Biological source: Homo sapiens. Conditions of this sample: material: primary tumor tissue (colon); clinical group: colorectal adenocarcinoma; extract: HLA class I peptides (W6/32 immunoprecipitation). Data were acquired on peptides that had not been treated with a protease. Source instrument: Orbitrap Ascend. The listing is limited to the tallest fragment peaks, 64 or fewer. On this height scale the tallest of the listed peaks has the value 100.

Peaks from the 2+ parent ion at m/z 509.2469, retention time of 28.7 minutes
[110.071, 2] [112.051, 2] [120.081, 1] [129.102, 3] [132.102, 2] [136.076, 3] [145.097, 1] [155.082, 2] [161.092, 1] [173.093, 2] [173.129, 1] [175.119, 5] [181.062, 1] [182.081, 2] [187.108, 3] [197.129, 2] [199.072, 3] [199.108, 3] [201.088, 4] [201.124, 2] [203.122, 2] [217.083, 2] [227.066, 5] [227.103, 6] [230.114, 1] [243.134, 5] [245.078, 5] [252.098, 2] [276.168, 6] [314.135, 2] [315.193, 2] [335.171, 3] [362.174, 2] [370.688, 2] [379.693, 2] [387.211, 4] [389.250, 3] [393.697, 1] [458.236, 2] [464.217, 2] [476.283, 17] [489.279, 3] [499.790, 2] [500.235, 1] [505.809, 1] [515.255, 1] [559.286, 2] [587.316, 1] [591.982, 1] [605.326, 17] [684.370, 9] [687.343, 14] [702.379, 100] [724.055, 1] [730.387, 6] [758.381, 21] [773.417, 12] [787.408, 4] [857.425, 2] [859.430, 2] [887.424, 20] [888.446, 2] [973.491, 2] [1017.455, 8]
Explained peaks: [(173.129, "internal SI-CO"), (175.119, "y1"), (199.108, "internal PE-CO"), (201.124, "internal SI"), (217.083, "a2"), (227.066, "b2-H2O"), (227.103, "internal PE"), (245.078, "b2"), (276.168, "y2"), (314.135, "internal PES"), (387.211, "y7++"), (389.250, "y3"), (476.283, "y4"), (587.316, "y5-H2O"), (605.326, "y5"), (684.370, "y6-H2O"), (702.379, "y6"), (773.417, "y7"), (888.446, "y8")]
Putative peptide: EDAPESITR
Certainty: near certain
Formula: C41H68N12O18
Precursor mass error: +1.8 ppm
Cleavages seen: 8 of 8
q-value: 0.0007
Source protein: Cleavage stimulation factor subunit 2 tau variant (CSTF2T, Q9H0L4)
Organism: Homo sapiens
Precursor neutral mass: 1016.479 Da